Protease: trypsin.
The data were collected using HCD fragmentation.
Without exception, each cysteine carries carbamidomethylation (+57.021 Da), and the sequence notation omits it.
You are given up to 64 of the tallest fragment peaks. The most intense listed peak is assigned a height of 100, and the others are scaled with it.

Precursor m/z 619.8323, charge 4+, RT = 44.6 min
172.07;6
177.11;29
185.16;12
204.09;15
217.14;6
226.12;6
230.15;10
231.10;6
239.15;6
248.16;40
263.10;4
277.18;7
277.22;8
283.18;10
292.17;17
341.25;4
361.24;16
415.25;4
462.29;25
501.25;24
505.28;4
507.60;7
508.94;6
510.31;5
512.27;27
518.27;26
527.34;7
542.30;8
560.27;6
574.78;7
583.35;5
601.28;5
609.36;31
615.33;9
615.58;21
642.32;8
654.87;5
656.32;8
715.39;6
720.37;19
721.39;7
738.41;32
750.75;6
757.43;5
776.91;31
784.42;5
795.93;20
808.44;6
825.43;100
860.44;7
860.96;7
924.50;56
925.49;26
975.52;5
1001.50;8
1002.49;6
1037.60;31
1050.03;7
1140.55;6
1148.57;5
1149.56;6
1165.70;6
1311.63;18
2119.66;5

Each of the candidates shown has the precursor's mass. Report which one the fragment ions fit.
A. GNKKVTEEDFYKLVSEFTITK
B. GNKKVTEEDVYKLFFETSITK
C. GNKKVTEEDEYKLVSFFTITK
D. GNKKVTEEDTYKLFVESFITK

A.

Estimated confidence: high
Annotated peaks:
248.16 → y2
361.24 → y3
462.29 → y4
609.36 → y5
738.41 → y6
825.43 → y7
924.50 → y8
1037.60 → y9
1165.70 → y10
583.35 → y10^2
795.93 → y13^2
860.44 → y14^2
975.52 → y16^2
172.07 → b2
527.34 → b5
757.43 → b7
1001.50 → b9
501.25 → b9^2
1148.57 → b10
574.78 → b10^2
1311.63 → b11
656.32 → b11^2
720.37 → b12^2
776.91 → b13^2
518.27 → b13^3
230.15 → y2-H2O
721.39 → y6-NH3
510.31 → b5-NH3
860.96 → b15-H2O^2
925.49 → b16-H2O^2
1050.03 → b18-NH3^2
615.33 → p-H2O^4
615.58 → p-NH3^4
231.10 → int. TE
263.10 → int. DF
292.17 → int. YK
1149.56 → b10+i